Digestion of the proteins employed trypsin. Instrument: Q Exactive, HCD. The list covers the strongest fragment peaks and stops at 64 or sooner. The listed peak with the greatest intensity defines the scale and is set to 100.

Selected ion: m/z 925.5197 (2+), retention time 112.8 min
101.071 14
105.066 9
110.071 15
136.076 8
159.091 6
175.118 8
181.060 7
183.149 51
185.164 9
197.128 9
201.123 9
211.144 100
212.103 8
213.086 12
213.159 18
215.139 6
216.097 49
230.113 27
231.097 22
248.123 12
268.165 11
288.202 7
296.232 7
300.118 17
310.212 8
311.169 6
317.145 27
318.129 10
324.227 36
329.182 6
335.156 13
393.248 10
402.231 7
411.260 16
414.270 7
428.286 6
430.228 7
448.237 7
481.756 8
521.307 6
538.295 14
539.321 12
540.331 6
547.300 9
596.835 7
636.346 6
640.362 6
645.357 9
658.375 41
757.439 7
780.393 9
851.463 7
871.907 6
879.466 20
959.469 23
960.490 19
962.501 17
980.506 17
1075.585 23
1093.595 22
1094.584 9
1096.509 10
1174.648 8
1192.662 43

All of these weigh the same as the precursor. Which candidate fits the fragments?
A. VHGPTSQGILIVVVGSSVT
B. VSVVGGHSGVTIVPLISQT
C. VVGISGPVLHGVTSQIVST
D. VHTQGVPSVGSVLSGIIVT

The answer is B. Compare the matched b and y ions: 0 for A, 14 for B, 1 for C and 2 for D.

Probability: 99%
What each peak is: 101.071 Q immonium, 110.071 H immonium, 183.149 internal PL-CO, 185.164 internal IV-CO, 197.128 internal VP, 201.123 internal VT, 211.144 internal PL, 213.159 internal IV, 215.139 internal TI, 216.097 internal SQ, 230.113 y(2)-H2O, 231.097 y(2)-NH3, 248.123 y(2), 268.165 b(3)-H2O, 310.212 internal IVP, 311.169 internal ISQ-H2O, 317.145 y(3)-H2O, 318.129 y(3)-NH3, 324.227 internal PLI, 329.182 internal ISQ, 335.156 y(3), 411.260 internal TIVP, 430.228 y(4)-H2O, 448.237 y(4), 481.756 b(11)-H2O++, 538.295 b(12)-H2O++, 547.300 b(12)++, 596.835 b(13)++, 636.346 b(7), 640.362 y(6)-H2O, 645.357 b(14)++, 658.375 y(6), 757.439 y(7), 780.393 b(9), 879.466 b(10), 962.501 b(11)-H2O, 980.506 b(11), 1075.585 b(12)-H2O, 1093.595 b(12), 1174.648 b(13)-H2O, 1192.662 b(13)